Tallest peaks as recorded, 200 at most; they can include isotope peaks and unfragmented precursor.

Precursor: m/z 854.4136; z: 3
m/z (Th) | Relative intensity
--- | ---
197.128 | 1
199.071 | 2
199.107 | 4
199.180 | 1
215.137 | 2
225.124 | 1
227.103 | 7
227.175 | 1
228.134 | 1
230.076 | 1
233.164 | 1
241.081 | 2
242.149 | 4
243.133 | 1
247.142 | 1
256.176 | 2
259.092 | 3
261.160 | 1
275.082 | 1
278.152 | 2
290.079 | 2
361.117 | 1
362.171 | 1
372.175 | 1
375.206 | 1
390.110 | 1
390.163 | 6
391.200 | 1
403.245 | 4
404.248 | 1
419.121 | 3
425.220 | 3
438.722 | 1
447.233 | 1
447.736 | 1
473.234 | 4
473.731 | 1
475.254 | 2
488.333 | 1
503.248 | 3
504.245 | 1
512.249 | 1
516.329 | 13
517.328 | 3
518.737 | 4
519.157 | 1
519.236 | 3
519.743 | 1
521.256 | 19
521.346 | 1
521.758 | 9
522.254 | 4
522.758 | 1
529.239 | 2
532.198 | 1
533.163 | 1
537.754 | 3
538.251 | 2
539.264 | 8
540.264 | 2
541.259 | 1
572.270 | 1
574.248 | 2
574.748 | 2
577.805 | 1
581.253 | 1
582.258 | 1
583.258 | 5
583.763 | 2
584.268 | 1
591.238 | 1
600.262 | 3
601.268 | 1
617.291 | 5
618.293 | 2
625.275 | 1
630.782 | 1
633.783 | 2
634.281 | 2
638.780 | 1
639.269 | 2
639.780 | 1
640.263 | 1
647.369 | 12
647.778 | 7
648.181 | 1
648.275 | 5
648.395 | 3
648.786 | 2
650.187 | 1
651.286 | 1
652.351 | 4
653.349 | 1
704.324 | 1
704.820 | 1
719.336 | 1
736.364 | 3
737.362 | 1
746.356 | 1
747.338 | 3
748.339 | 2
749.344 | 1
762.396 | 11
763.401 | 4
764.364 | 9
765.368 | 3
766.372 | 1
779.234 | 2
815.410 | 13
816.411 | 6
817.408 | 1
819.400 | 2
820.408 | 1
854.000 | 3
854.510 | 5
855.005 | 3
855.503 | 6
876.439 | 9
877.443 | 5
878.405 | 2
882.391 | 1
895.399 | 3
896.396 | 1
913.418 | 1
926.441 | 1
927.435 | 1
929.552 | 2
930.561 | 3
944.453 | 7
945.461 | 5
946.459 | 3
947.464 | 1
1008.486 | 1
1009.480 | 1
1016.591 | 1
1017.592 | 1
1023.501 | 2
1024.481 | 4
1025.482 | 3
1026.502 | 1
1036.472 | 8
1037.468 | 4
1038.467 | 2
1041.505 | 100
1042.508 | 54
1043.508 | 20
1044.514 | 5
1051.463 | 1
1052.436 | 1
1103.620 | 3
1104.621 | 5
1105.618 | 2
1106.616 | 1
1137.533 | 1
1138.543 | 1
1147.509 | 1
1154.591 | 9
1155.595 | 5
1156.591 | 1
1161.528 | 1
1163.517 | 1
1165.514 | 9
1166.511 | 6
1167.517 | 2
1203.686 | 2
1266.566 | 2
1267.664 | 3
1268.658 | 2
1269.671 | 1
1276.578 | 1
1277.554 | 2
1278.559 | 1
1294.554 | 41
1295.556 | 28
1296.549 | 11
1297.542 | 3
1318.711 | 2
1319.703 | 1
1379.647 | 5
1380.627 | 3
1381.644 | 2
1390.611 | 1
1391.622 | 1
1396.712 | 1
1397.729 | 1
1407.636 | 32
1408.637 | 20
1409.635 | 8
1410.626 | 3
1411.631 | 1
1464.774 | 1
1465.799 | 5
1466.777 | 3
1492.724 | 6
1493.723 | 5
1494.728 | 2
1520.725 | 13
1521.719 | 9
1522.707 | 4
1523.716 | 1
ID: RVFIMDNC(+57.02)EELIPEYLNFMK (confidence 99%)
Elemental formula: C115H177N27O33S3
Theoretical neutral mass: 2560.2164 Da
Mass error: +1.0 ppm
Backbone bonds with an ion: 17 of 19
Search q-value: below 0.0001
Protein: Heat shock protein 83 (A0A7M7GKI1)
Protein positions: 359-378
Stretches of unproven order: R1-V2, M19-K20
Ions assigned: 1041.505 is y8; 1042.508 is y8 M+1; 1294.554 is b10; 1407.636 is b11; 1295.556 is b10 M+1; 1408.637 is b11 M+1; 1043.508 is y8 M+2; 521.256 is y8(2+); 815.410 is y6; 516.329 is b4; 1520.725 is b12; 647.369 is b5; 1296.549 is b10 M+2; 762.396 is b6; 1165.514 is b9; 1154.591 is y9; 521.758 is y8(2+) M+1; 1521.719 is b12 M+1; 876.439 is b7; 764.364 is int PEYLNF; 1409.635 is b11 M+2; 539.264 is y4; 1036.472 is b8; 647.778 is b10(2+); 227.103 is int PE; 944.453 is y7; 1492.724 is a12; 390.163 is int PEY; 1166.511 is b9 M+1; 816.411 is y6 M+1; 617.291 is int PEYLN; 945.461 is y7 M+1; 877.443 is b7 M+1; 1493.723 is a12 M+1; 1155.595 is y9 M+1; 648.275 is b10(2+) M+1; 1379.647 is a11; 1044.514 is y8 M+3; 583.258 is b9(2+); 652.351 is y5; 1024.481 is y8-NH3; 763.401 is b6 M+1; 1037.468 is b8 M+1; 403.245 is b3; 199.107 is int PE-CO; 518.737 is b8(2+); 419.121 is int C(+57.02)EE; 1297.542 is b10 M+3; 1267.664 is y10; 519.236 is b8(2+) M+1; 503.248 is int IPEY; 259.092 is int EE; 517.328 is b4 M+1; 946.459 is y7 M+2; 765.368 is int PEYLNF M+1; 425.220 is y3; 1025.482 is y8-NH3 M+1; 639.269 is b10-NH3(2+); 278.152 is y2; 618.293 is int PEYLN M+1; 241.081 is int EE-H2O; 1268.658 is y10 M+1; 1023.501 is y8-H2O; 256.176 is b2; 1167.517 is b9 M+2; 1266.566 is a10; 540.264 is y4 M+1; 1494.728 is a12 M+2; 290.079 is int C(+57.02)E; 574.748 is b9-NH3(2+); 583.763 is b9(2+) M+1; 574.248 is b9-H2O(2+); 1038.467 is b8 M+2; 215.137 is int EL-CO; 653.349 is y5 M+1; 704.324 is b11(2+); 1156.591 is y9 M+2; 947.464 is y7 M+3; 584.268 is b9(2+) M+2; 243.133 is int EL; 488.333 is a4; 199.180 is int LI-CO; 817.408 is y6 M+2; 230.076 is int DN; 275.082 is int NC(+57.02); 391.200 is int YLN; 390.110 is int DNC(+57.02); 1396.712 is y11; 227.175 is int LI; 533.163 is int NC(+57.02)EE; 372.175 is int EEL; 1390.611 is b11-NH3; 233.164 is int FI-CO; 1391.622 is b11-NH3 M+1; 638.780 is b10-H2O(2+); 704.820 is b11(2+) M+1; 577.805 is y9(2+); 438.722 is b7(2+); 228.134 is int LN; 247.142 is int VF; 404.248 is b3 M+1; 261.160 is int FI; 1147.509 is b9-H2O; 1269.671 is y10 M+2; 361.117 is int MDN; 225.124 is int EL-H2O; 926.441 is y7-H2O; 766.372 is int PEYLNF M+2; 512.249 is y8-H2O(2+)

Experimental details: The sample comes from Nasonia vitripennis. enzyme=trypsin. Measured on Q Exactive HF.